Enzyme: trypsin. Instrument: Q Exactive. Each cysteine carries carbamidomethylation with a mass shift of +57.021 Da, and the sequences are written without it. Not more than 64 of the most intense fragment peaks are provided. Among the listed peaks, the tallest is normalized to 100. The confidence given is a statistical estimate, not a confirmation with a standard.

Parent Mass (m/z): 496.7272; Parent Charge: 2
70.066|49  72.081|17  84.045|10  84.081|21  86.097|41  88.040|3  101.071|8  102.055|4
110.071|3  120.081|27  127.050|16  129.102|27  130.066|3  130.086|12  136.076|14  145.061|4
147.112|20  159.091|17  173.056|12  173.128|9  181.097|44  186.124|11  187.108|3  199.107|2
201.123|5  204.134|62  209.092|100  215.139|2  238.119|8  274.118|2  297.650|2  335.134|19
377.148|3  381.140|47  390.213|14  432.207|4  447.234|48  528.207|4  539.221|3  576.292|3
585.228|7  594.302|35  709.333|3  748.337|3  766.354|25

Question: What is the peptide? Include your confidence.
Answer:
  EPGDFGWGK (confident, 99%)

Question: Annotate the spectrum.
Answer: {"y1": 147.112, "y2": 204.134, "y3": 390.213, "y4": 447.234, "y5": 594.302, "y6": 709.333, "y7": 766.354, "y8^2": 432.207, "y1-H2O": 129.102, "y1-NH3": 130.086, "y2-H2O": 186.124, "y2-NH3": 187.108, "y7-H2O": 748.337, "b2-H2O": 209.092, "b4-H2O": 381.140, "b5-H2O": 528.207, "b6-H2O": 585.228, "a1": 102.055, "a2": 199.107, "int. GD-CO": 145.061, "int. GD": 173.056, "int. GDFG": 377.148, "imm. P": 70.066, "imm. E-H2O": 84.045, "imm. K-NH3": 84.081, "imm. D": 88.040, "imm. F": 120.081, "imm. W": 159.091}

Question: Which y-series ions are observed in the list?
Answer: y1, y2, y3, y4, y5, y6, y7 and y8.

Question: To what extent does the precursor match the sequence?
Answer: That is an error of -0.1 ppm, since the calculated m/z is 496.7272.